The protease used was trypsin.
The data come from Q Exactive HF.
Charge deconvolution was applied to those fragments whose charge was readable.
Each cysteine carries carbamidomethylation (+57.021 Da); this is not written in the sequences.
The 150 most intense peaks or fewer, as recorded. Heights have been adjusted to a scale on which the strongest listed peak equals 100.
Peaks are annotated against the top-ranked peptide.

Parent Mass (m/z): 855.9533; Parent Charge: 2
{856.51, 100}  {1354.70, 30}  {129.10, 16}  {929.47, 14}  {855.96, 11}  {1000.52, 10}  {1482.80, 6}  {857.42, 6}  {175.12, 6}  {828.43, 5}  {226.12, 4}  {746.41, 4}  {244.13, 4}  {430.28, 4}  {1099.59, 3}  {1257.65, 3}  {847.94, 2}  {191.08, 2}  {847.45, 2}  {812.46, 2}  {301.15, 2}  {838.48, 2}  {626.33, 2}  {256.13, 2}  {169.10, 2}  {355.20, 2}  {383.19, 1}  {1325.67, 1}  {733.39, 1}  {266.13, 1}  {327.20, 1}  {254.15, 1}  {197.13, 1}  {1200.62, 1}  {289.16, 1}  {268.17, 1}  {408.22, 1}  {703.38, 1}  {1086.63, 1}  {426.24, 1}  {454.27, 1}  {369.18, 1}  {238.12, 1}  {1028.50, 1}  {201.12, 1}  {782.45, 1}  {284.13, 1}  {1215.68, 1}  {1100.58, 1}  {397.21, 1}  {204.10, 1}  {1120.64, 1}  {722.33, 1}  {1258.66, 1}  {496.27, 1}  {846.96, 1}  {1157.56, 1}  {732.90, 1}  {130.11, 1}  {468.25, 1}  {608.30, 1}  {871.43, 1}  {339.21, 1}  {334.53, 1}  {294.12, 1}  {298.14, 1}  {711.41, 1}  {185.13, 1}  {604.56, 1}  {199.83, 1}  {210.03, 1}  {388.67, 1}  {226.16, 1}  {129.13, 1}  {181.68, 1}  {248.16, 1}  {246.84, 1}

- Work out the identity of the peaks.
  175.12 (y1), 289.16 (y2), 703.38 (y6), 929.47 (y8), 1000.52 (y9), 1099.59 (y10), 1200.62 (y11), 1257.65 (y12), 1354.70 (y13), 1482.80 (y14), 454.27 (b4), 711.41 (b7), 782.45 (b8), 732.90 (y14-H2O^2), 733.39 (y14-NH3^2), 339.21 (b3-H2O), 201.12 (a2), 846.96 (p-H2O^2), 847.45 (p-NH3^2), 855.96 (p^2), 169.10 (int. AP), 185.13 (int. AI), 226.16 (int. KP), 238.12 (int. PGT-H2O), 244.13 (int. DK), 256.13 (int. PGT), 268.17 (int. VAP), 298.14 (int. APE), 355.20 (int. PGTV), 369.18 (int. APEA), 397.21 (int. VAPE), 426.24 (int. PGTVA), 1258.66 (y12 M+1)

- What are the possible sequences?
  {"IDKPGTVAPEAITENR": "near certain, 99%"}

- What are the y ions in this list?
  y1, y2, y6, y8, y9, y10, y11, y12, y13 and y14.

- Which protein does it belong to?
  Thiamine-binding periplasmic protein (thiB, A0ABY3YXG0), residues 331 to 346.

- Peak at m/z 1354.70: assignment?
  What appears at m/z 1354.70 is y13, namely the last 13 residues (PGTVAPEAITENR), charge 1+.

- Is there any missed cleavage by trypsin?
  None.